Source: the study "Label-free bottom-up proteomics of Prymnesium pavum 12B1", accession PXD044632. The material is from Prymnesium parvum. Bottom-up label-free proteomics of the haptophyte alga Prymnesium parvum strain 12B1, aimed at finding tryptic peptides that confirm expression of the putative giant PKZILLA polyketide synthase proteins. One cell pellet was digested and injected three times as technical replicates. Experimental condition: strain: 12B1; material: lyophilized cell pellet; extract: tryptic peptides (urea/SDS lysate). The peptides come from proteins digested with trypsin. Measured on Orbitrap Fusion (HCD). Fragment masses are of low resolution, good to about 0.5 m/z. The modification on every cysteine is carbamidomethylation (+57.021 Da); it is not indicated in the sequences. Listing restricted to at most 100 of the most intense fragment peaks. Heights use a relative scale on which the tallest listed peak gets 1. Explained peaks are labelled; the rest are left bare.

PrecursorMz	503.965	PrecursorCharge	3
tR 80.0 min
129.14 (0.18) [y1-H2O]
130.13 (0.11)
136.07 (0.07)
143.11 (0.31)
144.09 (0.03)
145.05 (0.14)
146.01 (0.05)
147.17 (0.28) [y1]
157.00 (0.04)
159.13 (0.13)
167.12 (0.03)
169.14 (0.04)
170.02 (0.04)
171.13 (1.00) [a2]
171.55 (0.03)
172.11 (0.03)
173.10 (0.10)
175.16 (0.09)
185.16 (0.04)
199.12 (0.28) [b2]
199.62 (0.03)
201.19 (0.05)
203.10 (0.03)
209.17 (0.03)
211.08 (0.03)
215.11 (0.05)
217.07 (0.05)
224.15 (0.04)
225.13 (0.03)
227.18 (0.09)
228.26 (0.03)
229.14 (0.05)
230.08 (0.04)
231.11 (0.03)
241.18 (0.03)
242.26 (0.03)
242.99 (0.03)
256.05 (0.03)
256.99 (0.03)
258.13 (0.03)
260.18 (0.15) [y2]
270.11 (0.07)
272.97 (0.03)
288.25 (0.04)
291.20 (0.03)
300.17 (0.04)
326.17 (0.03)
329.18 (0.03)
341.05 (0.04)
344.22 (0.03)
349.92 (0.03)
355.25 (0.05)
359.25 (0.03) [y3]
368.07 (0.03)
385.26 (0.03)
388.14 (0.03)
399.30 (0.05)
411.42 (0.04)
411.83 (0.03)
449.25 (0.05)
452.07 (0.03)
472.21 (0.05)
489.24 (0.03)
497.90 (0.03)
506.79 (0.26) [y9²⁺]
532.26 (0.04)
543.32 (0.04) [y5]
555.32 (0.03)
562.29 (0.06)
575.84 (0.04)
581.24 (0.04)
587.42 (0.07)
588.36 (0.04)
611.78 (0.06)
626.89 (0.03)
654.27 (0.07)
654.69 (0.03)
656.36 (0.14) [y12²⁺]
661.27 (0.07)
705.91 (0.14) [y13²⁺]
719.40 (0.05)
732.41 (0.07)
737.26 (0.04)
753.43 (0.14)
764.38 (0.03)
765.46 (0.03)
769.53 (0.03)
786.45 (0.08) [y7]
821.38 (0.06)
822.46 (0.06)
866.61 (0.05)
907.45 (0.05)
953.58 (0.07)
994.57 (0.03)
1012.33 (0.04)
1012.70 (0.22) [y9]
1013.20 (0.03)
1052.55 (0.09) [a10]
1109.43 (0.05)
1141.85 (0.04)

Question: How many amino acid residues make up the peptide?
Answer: Residue count: 14.

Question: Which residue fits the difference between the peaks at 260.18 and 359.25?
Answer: The match is valine (V): gap 99.07, residue mass 99.07.

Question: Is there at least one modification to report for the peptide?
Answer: No, none to report.

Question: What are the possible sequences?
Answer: VVGIEPEKDLAVLK (prob. 0.99)

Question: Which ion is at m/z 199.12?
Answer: That peak, m/z 199.12, is b2: the first 2 residues (VV), charge 1+.

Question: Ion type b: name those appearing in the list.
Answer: b2.

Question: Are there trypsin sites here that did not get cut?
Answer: Uncut after K8; total 1.